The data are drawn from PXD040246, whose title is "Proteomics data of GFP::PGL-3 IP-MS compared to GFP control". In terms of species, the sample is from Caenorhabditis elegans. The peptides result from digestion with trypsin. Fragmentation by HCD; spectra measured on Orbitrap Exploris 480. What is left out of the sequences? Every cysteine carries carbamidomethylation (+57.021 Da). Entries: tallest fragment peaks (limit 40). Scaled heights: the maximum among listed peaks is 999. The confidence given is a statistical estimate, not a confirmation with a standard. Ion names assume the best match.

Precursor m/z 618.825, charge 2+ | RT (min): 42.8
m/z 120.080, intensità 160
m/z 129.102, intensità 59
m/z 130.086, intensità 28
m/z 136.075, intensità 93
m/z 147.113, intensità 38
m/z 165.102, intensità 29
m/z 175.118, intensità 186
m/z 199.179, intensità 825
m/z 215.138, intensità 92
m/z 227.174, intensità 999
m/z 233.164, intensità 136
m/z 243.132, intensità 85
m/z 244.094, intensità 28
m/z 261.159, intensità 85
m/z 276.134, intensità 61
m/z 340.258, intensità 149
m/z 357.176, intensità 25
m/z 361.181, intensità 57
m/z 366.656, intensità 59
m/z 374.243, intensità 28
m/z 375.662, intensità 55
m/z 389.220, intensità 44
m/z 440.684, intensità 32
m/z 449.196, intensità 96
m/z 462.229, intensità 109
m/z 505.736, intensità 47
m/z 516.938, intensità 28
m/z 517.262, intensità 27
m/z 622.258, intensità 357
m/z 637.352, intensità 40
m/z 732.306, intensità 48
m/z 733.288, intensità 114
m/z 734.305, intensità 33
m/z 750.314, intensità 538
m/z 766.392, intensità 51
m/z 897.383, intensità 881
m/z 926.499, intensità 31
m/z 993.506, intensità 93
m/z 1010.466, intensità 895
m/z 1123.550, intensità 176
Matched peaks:
immonium F	120.080
y1	175.118
a2	199.179
b2	227.174
LF-28 internal	233.164
LF internal	261.159
FQ internal	276.134
b3	340.258
y3	361.181
y6-18^2	366.656
LLF internal	374.243
y6^2	375.662
y7-17^2	440.684
y7^2	449.196
y4	462.229
y8^2	505.736
y5	622.258
y6-18	732.306
y6-17	733.288
y6	750.314
y7	897.383
y8	1010.466
y9	1123.550
Likeliest peptide: ILLFQCTADR (99%)
Modifications: only the fixed ones; Elemental formula: C54H89N15O16S; Intensity explained: 88%; Species: Caenorhabditis elegans; Order taken from the database: A8-D9